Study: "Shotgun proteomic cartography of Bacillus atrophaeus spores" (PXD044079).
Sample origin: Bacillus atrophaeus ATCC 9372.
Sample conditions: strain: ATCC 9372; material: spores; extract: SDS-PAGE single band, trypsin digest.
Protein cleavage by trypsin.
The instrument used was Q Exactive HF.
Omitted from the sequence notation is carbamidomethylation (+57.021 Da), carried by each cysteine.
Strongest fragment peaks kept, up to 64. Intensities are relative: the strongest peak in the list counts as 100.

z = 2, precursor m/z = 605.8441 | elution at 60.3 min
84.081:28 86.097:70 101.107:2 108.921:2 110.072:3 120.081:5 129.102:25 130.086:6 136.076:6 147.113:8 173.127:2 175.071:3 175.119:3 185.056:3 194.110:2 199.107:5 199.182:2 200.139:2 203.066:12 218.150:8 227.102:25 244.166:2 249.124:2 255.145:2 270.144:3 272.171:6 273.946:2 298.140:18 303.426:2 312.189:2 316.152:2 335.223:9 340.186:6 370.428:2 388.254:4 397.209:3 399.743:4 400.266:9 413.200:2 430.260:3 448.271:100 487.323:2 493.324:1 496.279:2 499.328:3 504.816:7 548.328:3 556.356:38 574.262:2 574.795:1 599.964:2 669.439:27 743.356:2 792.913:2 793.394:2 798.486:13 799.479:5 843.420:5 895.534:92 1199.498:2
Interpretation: DSLPEIGVKPR
Certainty: almost certain
Theoretical neutral mass: 1209.6717 Da | Explained intensity: 81% | Backbone bonds with an ion: 10 of 10 | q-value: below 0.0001 | Order taken from the database: none
Ion assignments:
448.271 y8++
895.534 y8
86.097 imm. L/I
556.356 y5
84.081 imm. K-NH3
669.439 y6
227.102 internal-PE
298.140 b3-H2O
798.486 y7
203.066 b2
335.223 y6++
400.266 y3
504.816 y9++
272.171 y2
340.186 internal-LPE
199.107 internal-PE-CO
399.743 y7++
175.119 y1
175.071 a2
499.328 y4
548.328 y10++
397.209 internal-PEIG
185.056 b2-H2O
413.200 b4
496.279 internal-PEIGV
101.107 imm. K
316.152 b3
255.145 y2-NH3